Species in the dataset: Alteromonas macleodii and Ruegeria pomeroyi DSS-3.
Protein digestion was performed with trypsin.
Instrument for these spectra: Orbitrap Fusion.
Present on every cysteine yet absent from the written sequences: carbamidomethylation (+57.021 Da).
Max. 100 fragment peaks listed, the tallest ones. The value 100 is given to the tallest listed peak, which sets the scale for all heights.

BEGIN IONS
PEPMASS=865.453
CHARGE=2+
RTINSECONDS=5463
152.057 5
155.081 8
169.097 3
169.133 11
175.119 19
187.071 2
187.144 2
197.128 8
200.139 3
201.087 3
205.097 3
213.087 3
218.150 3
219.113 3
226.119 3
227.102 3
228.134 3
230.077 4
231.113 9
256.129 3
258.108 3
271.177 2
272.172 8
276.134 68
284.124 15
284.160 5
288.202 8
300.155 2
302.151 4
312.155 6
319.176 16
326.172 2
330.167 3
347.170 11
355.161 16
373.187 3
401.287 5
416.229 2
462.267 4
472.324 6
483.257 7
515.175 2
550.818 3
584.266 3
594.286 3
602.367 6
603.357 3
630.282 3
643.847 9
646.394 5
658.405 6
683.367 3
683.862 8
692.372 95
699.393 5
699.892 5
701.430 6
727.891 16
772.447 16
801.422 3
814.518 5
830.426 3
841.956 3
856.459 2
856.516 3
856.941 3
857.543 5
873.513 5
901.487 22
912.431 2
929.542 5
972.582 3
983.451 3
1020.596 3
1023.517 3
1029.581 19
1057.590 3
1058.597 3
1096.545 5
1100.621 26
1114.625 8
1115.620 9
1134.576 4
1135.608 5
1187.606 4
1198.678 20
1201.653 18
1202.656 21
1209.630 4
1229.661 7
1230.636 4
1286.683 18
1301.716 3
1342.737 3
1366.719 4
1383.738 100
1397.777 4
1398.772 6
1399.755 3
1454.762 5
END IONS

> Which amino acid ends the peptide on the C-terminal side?
Arginine (R).

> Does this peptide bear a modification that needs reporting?
Negative.

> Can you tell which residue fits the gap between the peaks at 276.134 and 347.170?
The distance between the peaks is 71.036, which fits the residue mass of alanine (A), 71.037.

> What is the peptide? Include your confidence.
AGFAPGEAKENWAILR - 99%

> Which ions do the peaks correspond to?
internal-PG	155.08
internal-AP	169.10
y1	175.12
internal-GE	187.07
internal-AK	200.14
internal-EA	201.09
internal-GF	205.10
internal-FA	219.11
internal-APG	226.12
internal-GEA	258.11
y2-NH3	271.18
b3	276.13
internal-PGE	284.12
y2	288.20
a4	319.18
b4	347.17
internal-APGE	355.16
internal-GFAP	373.19
y3	401.29
y4	472.32
internal-PGEAK	483.26
y9^2	550.82
b7	630.28
y11^2	643.85
y5	658.41
y12-H2O^2	683.37
y12-NH3^2	683.86
y12^2	692.37
y13^2	727.89
y6	772.45
y14^2	801.42
precursor-NH3^2	856.94
y7	901.49
y8	1029.58
y9	1100.62
y10	1229.66
y11	1286.68
y12-NH3	1366.72
y12	1383.74
y13	1454.76
Another precursor seems to contribute: ITDPVSGQDIVSAGIVR (2+, m/z 863.97): b3 330.17, y7 701.43, y8 814.52, y9 929.54, y11 1114.63, y12 1201.65, y14 1397.78